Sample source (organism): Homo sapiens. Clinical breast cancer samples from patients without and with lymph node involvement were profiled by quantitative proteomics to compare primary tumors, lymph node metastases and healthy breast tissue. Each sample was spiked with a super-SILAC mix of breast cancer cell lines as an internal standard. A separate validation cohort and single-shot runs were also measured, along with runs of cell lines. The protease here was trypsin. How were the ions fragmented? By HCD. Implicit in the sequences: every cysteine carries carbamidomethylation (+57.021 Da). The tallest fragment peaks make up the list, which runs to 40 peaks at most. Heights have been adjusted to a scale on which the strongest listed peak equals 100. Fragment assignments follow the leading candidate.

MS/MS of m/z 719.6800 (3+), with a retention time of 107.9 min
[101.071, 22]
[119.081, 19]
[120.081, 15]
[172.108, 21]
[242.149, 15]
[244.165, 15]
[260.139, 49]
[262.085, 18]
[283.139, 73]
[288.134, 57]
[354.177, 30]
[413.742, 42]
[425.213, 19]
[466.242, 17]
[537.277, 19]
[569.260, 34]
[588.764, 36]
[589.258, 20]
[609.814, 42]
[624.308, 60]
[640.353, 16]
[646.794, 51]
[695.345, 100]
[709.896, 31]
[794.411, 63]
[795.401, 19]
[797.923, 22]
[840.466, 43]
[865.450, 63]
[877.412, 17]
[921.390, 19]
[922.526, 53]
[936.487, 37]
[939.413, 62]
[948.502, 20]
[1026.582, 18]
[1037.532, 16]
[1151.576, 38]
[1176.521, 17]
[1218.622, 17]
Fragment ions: y3 (466.242); y4 (537.277); y5 (624.308); y6 (695.345); y7 (794.411); y8 (865.450); y9 (936.487); y12 (1218.622); y12^2 (609.814); b11 (939.413); int(AAV) (242.149); int(PNA) (283.139); int(APGQ) (354.177); int(PGQAA) (425.213); imm. Q (101.071)
Potential peptides:
1) SPNAGAAPDSAPGQAAVASAYQR (confidence 0.90)
Modified residues: none; Molecular formula: C90H141N29O33; Calculated mass: 2156.0247 Da; Mass error: -3.0 ppm; Explained intensity: 47%; Bonds covered: 8 of 22; Protein: Phenylethanolamine N-methyltransferase (PNMT, P11086); Neutral mass: 2156.018 Da; Order not shown by the fragments: S1-A11, P12-Q14, Y21-R23